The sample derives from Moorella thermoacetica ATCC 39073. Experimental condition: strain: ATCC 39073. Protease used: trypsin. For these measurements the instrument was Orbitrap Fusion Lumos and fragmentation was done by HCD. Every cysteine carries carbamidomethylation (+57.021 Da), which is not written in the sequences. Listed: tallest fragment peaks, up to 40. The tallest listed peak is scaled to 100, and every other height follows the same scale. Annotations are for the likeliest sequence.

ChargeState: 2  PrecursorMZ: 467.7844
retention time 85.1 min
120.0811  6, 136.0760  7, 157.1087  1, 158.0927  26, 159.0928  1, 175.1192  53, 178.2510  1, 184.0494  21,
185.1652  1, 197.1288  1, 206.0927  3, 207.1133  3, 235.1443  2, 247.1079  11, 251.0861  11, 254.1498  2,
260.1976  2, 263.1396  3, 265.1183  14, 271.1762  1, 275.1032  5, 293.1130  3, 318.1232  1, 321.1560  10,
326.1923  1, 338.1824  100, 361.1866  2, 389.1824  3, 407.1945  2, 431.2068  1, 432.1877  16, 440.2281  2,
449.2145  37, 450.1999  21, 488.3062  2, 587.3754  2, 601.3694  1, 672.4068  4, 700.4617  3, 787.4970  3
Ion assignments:
| m/z | ion |
|---|---|
| 260.20 | y2+ +LK |
| 488.31 | y4+ +LD |
| 587.38 | y5+ +V |
| 700.46 | y6+ +L |
| 787.50 | y7+ +S |
| 207.11 | a2+ |
| 120.08 | F immonium |
What it could be:
#1 FSLVLDLK (0.90)
Modified residues: none
Molecular formula: C45H75N9O12
Cleavages seen: 5 of 7
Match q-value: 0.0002
Measured neutral mass: 933.554 Da
Order not shown by the fragments: L5-D6, L7-K8